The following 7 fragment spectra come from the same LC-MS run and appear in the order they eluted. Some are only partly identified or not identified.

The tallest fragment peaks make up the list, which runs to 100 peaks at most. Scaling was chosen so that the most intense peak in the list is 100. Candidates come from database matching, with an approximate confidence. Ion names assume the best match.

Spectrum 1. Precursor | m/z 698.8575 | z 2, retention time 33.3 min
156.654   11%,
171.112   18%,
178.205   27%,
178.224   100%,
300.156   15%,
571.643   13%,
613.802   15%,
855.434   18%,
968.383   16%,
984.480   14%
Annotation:
171.112,b2
300.156,b3
613.802,y9^2
855.434,y6
984.480,y7
Sequence: VAEIEHAEK(+114.04)EK
Certainty: fair
Competing matches: VAEIEHAEKEK(+114.04) (speculative)
The doubt is over which residue is modified.

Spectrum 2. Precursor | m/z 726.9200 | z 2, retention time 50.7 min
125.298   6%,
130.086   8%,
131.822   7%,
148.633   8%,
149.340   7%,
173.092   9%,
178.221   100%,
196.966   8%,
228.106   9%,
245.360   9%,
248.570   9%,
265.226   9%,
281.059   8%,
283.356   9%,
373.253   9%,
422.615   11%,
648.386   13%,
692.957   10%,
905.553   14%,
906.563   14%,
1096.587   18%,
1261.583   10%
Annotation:
130.086,y1-17
905.553,y8
906.563,y8 isotope
1096.587,b9
Sequence: SAFK(+114.04)AVLHQPLK
Certainty: tentative

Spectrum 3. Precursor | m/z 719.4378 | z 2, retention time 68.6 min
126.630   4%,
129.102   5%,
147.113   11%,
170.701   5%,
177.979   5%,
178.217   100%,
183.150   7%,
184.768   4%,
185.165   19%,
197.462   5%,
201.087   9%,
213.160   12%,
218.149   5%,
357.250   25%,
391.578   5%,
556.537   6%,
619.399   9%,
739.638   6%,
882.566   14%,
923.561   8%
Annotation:
129.102,y1-18
147.113,y1
201.087,b2
357.250,y3
619.399,y10^2
882.566,y8
Sequence: EALK(+114.04)EAVILPIK
Certainty: good
Molecular formula: C66H116N16O19
Error: +0.5 ppm
Intensity explained: 27%

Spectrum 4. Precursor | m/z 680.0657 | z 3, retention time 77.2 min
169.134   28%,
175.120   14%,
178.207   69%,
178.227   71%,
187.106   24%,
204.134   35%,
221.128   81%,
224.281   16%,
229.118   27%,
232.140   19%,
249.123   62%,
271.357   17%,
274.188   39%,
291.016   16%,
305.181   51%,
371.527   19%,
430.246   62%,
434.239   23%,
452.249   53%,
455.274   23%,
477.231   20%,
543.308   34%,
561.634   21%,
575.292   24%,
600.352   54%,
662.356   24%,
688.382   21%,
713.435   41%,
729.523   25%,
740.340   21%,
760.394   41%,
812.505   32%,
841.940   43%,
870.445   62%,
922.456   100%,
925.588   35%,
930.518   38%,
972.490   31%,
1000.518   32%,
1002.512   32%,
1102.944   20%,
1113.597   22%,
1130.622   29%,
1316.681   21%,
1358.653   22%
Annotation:
430.246,y3
434.239,b7-18^2
455.274,b4
600.352,y5
713.435,y6
812.505,y7
925.588,y8
1000.518,b8
1113.597,b9
Sequence: RAVQK(+114.04)TSDLIVLGLPWK
Certainty: good
Molecular formula: C93H156N26O25
Error: +0.9 ppm
Intensity explained: 20%

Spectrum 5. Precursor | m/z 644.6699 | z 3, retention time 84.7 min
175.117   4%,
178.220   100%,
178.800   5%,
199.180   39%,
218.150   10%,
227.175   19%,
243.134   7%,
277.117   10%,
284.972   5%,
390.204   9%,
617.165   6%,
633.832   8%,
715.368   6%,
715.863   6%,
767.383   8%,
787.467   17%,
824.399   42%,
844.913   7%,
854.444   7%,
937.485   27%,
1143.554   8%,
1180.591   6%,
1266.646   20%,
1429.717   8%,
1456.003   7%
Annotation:
199.180,a2
218.150,y2
227.175,b2
243.134,int(LE)
277.117,int(EF)
390.204,int(LEF)
633.832,y10^2
715.368,y11^2
715.863,y11^2 isotope
767.383,y6
824.399,y7
844.913,y13-17^2
937.485,y8
1266.646,y10
1429.717,y11
Sequence: ILEFYSK(+114.04)LGC(+57.02)FEIAK
Certainty: firm
Molecular formula: C90H138N20O25S
Error: +0.8 ppm
Intensity explained: 58%

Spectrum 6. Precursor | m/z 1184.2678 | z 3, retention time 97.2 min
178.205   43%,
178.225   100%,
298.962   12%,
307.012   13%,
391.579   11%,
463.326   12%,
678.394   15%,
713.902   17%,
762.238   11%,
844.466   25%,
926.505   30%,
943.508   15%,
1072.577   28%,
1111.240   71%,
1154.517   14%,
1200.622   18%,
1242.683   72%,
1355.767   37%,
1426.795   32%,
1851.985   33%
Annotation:
678.394,y13^2
713.902,y14^2
844.466,y8
926.505,y18^2
1072.577,y10
1242.683,y12
1355.767,y13
1426.795,y14
1851.985,y18
Sequence: GYPGDYTK(+114.04)GVEITGFPEAQALGLEVFHAGTALK
Certainty: tentative

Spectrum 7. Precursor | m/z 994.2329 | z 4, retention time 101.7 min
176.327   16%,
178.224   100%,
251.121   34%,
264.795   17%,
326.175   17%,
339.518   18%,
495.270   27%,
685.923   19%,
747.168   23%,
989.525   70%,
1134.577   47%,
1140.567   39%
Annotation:
495.270,y7^2
989.525,b9
Sequence: LYQVISTPSDIFMVMEYVSGGELFDYIC(+57.02)K(+114.04)NGRK
Certainty: tentative
Competing matches: LYQVISTPSDIFMVMEYVSGGELFDYIC(+57.02)KNGRK(+114.04) (speculative)
The doubt is over which residue is modified.

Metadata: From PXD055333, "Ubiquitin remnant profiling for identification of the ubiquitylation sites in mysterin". Material from Homo sapiens was analysed. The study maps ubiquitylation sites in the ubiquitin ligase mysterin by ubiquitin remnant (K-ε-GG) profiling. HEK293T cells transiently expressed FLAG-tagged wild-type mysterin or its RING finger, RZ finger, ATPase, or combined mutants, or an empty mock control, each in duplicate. Recorded for this sample: strain: HEK293T; material: cells; genotype: mysterin RZ finger mutant (H4509A) overexpression; extract: K-ε-GG ubiquitin remnant peptide enrichment. Digestion of the proteins employed trypsin. The instrument in this experiment was Orbitrap Fusion Lumos; ions were fragmented by HCD.